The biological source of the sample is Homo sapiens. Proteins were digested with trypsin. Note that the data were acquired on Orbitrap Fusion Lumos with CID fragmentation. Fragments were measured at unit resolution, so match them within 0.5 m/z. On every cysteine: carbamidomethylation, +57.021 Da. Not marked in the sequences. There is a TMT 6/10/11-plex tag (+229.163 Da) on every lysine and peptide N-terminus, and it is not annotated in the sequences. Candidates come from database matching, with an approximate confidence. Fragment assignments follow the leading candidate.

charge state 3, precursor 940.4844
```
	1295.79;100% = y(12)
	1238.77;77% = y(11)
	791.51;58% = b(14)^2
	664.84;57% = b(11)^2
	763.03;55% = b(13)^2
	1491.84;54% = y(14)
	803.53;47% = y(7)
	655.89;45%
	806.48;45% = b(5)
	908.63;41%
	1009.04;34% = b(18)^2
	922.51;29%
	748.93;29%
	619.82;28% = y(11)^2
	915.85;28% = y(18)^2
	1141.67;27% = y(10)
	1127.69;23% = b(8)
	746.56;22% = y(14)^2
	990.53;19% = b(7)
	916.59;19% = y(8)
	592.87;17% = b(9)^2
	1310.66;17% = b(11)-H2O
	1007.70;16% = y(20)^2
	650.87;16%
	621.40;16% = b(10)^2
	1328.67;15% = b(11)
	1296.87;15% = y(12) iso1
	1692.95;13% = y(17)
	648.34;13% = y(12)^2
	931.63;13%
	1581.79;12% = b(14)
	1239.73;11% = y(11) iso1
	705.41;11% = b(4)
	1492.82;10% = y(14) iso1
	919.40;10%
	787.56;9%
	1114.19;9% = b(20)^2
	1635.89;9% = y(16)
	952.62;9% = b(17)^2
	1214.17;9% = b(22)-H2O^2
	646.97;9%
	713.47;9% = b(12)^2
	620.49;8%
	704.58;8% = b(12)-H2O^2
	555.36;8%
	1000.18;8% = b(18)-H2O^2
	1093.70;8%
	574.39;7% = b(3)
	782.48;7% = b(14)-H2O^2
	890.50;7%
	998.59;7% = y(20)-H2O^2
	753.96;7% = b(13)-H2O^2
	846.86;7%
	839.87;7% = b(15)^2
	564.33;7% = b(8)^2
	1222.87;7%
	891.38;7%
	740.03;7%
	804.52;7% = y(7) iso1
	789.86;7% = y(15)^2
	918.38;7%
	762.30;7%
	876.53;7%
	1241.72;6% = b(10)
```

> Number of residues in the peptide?
A total of 25 residues.

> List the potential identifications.
ESQMTPSHGGSPVGPPQLPIMSSLR - 0.99